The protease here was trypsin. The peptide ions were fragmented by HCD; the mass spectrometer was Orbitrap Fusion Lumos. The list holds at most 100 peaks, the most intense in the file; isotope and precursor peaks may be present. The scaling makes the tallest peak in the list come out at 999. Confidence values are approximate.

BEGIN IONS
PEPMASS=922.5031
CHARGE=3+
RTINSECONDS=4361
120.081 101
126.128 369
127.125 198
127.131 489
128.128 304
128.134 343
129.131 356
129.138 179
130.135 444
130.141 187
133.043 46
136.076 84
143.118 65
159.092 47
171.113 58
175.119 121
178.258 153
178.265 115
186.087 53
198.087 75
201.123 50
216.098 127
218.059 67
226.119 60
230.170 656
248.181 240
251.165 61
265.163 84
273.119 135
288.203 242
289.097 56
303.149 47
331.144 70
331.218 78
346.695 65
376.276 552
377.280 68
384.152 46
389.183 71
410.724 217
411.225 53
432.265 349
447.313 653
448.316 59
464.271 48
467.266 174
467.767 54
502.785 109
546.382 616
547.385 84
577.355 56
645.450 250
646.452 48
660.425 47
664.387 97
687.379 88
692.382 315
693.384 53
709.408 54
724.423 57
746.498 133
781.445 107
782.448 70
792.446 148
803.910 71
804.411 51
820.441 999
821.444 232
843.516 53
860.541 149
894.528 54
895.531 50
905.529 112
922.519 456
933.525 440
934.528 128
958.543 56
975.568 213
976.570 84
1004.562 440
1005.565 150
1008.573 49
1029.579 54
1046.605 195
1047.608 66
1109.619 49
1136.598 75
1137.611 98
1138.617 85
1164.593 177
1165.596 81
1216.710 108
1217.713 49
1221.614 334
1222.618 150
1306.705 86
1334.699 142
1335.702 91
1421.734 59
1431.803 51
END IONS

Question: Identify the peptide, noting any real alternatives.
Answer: [+229.1629]-TTPYQIAC[+57.0215]GISQGLADNTVVAK[+229.1629], 0.99

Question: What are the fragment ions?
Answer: 126.13 tag reporter; 127.13 tag reporter; 127.13 tag reporter; 128.13 tag reporter; 128.13 tag reporter; 129.13 tag reporter; 129.14 tag reporter; 130.14 tag reporter; 130.14 tag reporter; 133.04 imm(C(cam)); 136.08 imm(Y); 143.12 internal GI-CO; 171.11 internal GI; 186.09 internal QG; 198.09 internal SQ-H2O; 201.12 internal IS; 216.10 internal SQ; 218.06 internal C[+57.0215]G; 230.17 intact tag; 273.12 internal SQG; 289.10 internal AC[+57.0215]G; 331.14 internal C[+57.0215]GI; 331.22 b1; 376.28 y1; 377.28 y1 M+1; 389.18 internal PYQ; 432.27 b2; 447.31 y2; 448.32 y2 M+1; 546.38 y3; 547.39 y3 M+1; 645.45 y4; 646.45 y4 M+1; 664.39 a4; 692.38 b4; 693.38 b4 M+1; 746.50 y5; 792.45 y14-H2O²⁺; 820.44 b5; 821.44 b5 M+1; 843.52 y6-NH3; 860.54 y6; 905.53 a6; 933.53 b6; 934.53 b6 M+1; 958.54 y7-NH3; 975.57 y7; 976.57 a7; 1004.56 b7; 1005.57 b7 M+1; 1029.58 y8-NH3; 1046.61 y8; 1047.61 y8 M+1; 1136.60 a8; 1137.61 a8 M+1; 1138.62 a8 M+2; 1164.59 b8; 1165.60 b8 M+1; 1216.71 y10; 1217.71 y10 M+1; 1221.61 b9; 1222.62 b9 M+1; 1306.71 a10; 1334.70 b10; 1335.70 b10 M+1; 1421.73 b11; 1431.80 y12

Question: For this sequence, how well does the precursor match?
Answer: +1.4 ppm, based on a calculated m/z of 922.5018.

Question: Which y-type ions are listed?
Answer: y1, y2, y3, y4, y5, y6, y7, y8, y10 and y12.

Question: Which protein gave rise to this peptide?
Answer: threonine--tRNA ligase (Tars1, G3HIQ0), residues 99 to 120.